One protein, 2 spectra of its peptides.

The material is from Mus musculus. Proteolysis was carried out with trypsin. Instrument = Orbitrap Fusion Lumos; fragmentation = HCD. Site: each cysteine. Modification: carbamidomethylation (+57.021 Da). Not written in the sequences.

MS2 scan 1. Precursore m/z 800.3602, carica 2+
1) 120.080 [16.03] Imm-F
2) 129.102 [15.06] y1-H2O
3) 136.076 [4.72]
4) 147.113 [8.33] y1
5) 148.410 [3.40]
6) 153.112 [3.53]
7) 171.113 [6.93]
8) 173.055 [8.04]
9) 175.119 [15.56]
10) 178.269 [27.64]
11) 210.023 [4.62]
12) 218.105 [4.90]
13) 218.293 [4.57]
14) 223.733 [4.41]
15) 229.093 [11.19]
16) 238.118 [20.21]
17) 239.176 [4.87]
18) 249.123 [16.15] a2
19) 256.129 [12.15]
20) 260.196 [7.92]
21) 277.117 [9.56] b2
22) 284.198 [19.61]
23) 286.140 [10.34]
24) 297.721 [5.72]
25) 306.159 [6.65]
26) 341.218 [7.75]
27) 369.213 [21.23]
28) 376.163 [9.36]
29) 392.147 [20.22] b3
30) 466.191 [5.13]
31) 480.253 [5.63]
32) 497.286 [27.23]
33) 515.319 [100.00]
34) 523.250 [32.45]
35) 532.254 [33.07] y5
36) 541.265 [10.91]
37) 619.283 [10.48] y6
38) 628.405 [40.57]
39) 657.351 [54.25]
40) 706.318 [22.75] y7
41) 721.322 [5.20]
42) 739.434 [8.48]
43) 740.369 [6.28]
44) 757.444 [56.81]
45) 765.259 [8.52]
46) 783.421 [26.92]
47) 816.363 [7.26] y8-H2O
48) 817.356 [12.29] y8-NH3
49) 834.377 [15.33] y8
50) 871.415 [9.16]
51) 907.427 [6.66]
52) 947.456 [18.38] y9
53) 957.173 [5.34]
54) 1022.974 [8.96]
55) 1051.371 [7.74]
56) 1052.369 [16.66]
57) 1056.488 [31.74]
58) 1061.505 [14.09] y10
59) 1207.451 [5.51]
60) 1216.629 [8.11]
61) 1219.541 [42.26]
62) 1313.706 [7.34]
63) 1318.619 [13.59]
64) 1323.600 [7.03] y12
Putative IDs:
1. FEDFNLQSSPGCAK (confident)

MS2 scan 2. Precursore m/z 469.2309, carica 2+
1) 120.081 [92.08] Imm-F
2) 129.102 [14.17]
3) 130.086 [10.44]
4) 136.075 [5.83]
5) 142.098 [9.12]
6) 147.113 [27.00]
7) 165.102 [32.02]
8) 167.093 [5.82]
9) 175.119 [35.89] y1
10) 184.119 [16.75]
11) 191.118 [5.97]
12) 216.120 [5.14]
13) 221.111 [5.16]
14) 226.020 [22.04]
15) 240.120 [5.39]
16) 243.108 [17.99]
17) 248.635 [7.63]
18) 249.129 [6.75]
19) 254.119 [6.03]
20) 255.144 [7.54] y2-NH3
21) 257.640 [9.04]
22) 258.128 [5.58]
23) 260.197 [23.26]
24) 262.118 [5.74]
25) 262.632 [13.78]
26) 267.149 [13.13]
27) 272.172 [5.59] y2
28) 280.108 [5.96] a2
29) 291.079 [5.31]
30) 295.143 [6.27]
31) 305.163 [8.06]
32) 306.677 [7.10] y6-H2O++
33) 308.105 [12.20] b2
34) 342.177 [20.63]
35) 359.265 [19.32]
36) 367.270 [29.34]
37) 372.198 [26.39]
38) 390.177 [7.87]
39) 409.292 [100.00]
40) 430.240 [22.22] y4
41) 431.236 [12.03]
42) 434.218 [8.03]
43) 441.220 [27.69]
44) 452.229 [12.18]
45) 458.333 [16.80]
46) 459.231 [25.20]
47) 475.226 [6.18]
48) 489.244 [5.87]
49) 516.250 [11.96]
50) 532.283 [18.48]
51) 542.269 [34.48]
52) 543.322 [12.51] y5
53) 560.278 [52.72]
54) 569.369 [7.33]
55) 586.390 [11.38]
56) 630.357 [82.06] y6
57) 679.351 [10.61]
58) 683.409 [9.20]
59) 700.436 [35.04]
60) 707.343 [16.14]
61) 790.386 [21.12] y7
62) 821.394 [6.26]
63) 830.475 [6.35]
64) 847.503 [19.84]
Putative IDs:
1. FCSLSAPR (confident)

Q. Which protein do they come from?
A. Cubilin (Cubn, Q9JLB4).